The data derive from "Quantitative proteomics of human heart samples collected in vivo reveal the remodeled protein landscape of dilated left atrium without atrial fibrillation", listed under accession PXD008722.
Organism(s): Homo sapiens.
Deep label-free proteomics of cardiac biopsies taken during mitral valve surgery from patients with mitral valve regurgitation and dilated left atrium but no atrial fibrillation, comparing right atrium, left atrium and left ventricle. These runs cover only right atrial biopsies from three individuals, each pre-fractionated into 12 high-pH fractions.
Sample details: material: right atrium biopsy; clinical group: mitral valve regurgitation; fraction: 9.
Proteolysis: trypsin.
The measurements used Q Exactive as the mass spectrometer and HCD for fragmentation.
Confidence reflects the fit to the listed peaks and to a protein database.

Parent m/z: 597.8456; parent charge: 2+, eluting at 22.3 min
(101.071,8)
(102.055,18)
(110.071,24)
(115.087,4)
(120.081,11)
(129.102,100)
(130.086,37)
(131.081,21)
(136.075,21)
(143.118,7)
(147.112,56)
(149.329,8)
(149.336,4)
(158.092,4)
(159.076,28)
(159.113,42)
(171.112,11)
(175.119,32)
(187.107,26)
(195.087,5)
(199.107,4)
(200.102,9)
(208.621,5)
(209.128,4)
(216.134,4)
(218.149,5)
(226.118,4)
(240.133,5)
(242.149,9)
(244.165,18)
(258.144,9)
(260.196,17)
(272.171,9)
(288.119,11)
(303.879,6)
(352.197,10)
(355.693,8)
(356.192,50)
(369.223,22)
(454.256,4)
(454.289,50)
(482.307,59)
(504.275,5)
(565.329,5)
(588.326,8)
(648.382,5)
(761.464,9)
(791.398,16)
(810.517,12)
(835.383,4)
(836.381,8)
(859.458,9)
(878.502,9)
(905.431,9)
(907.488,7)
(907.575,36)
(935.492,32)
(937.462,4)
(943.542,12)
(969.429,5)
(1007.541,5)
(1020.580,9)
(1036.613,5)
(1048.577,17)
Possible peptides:
#1 SAEPPRSPLLK (prob. 98%)
Mods: none; Calculated monoisotopic mass: 1193.6768 Da; Matched intensity: 45%; Backbone bonds with an ion: 5 of 10; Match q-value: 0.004; Residues the ladder does not order: S1-A2, P5-L9
Identified fragments:
102.055: imm(E)
129.102: y1-H2O
130.086: y1-NH3
131.081: a2
147.112: y1
159.076: b2
260.196: y2
288.119: b3
454.289: y8++
648.382: internal PPRSPL
810.517: y7
907.575: y8
935.492: b9
1020.580: a10
1036.613: y9
1048.577: b10